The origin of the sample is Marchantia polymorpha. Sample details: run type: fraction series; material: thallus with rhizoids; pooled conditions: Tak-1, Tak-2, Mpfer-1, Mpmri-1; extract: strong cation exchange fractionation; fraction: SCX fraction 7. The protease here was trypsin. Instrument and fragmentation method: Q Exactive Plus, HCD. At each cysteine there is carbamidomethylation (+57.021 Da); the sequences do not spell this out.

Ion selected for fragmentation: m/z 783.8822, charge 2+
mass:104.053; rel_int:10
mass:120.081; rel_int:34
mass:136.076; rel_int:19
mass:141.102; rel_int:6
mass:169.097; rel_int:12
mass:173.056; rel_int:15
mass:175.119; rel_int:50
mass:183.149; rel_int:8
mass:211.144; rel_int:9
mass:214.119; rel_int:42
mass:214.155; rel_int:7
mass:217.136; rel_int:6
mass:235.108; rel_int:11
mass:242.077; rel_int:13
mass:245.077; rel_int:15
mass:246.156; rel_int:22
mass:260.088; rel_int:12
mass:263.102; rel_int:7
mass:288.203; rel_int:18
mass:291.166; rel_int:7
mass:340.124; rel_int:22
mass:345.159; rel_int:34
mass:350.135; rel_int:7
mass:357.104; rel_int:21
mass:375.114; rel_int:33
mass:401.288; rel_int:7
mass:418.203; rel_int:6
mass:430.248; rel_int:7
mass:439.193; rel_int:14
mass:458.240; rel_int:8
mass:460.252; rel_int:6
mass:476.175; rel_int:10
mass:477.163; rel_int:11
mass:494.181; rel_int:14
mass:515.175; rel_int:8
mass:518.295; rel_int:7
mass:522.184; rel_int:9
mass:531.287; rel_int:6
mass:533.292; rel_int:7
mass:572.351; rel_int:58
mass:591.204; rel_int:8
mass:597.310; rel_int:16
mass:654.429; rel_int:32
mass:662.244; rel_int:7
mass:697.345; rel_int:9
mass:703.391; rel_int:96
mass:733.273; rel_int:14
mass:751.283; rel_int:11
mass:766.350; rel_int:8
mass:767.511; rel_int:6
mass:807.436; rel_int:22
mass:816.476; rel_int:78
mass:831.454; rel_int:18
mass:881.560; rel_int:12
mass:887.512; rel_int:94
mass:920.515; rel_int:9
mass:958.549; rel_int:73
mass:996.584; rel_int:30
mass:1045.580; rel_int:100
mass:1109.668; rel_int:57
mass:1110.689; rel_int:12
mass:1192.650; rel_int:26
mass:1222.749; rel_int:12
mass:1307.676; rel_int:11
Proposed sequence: DGSDFSAAIMGNLLR - 0.99
Calculated monoisotopic mass: 1565.7508 Da | Error: -0.6 ppm | Share of listed intensity explained: 60% | Taxon: Marchantia polymorpha | Precursor neutral mass: 1565.750 Da | Residues the ladder does not order: D1-G2, G11-N12
Ions assigned:
y10	1045.580
y6	703.391
y8	887.512
y7	816.476
y9	958.549
y5	572.351
y1	175.119
immonium F	120.081
b4	375.114
y11	1192.650
b4-H2O	357.104
y2	288.203
b2	173.056
b8-H2O	733.273
b3-H2O	242.077
b3	260.088
int FS	235.108
b8	751.283
y12	1307.676
immonium M	104.053
b5	522.184
b6-H2O	591.204
y3	401.288
int DF	263.102
b7-H2O	662.244
int SDF	350.135
Looks chimeric with: QIFSSAEQMQNYIYLIGDAR, charge 3, m/z 783.05; its peaks: y2 246.156, y4 418.203, y5 531.287, y7 807.436, y8 920.515